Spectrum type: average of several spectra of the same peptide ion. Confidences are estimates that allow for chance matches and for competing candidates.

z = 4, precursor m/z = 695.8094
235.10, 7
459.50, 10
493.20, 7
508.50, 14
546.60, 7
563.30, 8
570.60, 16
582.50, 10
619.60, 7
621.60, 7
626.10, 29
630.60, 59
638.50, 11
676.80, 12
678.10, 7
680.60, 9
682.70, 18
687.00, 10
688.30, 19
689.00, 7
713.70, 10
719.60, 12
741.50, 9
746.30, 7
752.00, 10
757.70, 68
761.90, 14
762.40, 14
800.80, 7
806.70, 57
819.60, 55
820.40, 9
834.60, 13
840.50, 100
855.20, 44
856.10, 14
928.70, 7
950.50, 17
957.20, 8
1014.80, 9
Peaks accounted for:
582.50,y10^2
688.30,y12^2
459.50,y12^3
761.90,y13^2
508.50,y13^3
819.60,y14^2
546.60,y14^3
855.20,y15^2
570.60,y15^3
928.70,y16^2
619.60,y16^3
957.20,y17^2
638.50,y17^3
1014.80,y18^2
676.80,y18^3
719.60,y19^3
757.70,y20^3
806.70,y21^3
752.00,b13^2
493.20,b4-H2O
235.10,a2
840.50,y22^3 or a7
Match: DFTFNQDGFADFPDMVHELHQGGR
Est. probability: 99%
Competing matches: none close
PTMs: none
Intensity explained: 67%
Cleavages seen: 12 of 23
Source protein: Lysosomal alpha-glucosidase (Gaa, Q6P7A9)
Location: 413-436
Organism: Rattus norvegicus
Order not fixed by the main ion series: D1-T3, M15-R24

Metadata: This one is from Rattus norvegicus. Fragmentation was done with CID. Fragment m/z values are accurate only to about 0.5.